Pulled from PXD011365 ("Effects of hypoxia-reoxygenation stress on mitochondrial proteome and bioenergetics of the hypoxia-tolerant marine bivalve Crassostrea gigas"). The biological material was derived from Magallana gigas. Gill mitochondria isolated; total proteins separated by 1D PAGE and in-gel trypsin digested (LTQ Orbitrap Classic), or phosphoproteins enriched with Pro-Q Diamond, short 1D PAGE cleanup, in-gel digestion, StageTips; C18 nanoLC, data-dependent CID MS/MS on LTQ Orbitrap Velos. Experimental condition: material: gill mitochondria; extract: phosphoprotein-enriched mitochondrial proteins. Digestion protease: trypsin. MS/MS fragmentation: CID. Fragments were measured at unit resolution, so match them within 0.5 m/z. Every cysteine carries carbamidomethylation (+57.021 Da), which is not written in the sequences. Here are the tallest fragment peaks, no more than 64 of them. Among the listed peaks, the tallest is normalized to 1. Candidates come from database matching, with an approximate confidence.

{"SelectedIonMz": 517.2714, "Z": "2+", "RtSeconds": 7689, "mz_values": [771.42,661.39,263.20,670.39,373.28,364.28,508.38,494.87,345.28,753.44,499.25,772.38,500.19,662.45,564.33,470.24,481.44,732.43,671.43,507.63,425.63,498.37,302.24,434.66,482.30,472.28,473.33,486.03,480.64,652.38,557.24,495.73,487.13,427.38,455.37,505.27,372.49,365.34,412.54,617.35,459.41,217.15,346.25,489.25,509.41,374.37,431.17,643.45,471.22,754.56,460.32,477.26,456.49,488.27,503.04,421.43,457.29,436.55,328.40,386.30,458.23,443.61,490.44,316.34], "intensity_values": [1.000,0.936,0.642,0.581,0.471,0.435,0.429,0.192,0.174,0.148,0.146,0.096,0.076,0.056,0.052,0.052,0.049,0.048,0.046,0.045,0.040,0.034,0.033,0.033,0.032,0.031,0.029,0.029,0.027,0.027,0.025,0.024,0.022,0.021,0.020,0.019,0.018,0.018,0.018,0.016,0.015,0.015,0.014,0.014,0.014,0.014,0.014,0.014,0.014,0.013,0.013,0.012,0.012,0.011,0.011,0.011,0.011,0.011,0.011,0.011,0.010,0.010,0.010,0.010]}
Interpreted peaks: 263.20: y2+ +PF, 364.28: y3+ +T, 564.33: y5+ +SL, 661.39: y6+ +P, 732.43: y7+ +A, 302.24: b3+ +GPF, 373.28: b4+ +A, 470.24: b5+ +P, 557.24: b6+ +S, 670.39: b7+ +L, 771.42: b8+ +T, 652.38: b7-H2O+, 753.44: b8-H2O+, 345.28: a4+, 508.38: parent-H2O++, 365.34: y3+ 13C, 374.37: b4+ 13C, 471.22: b5+ 13C, 662.45: y6+ 13C, 671.43: b7+ 13C, 754.56: b8-H2O+ 13C, 772.38: b8+ 13C
Call: GPFAPSLTPF
ID confidence: 99%
Elemental formula: C51H72N10O13; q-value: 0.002; Protein match: Failed axon connections-like protein (CGI_10004516, K1QNX0); Organism: Magallana gigas; Measured neutral mass: 1032.528 Da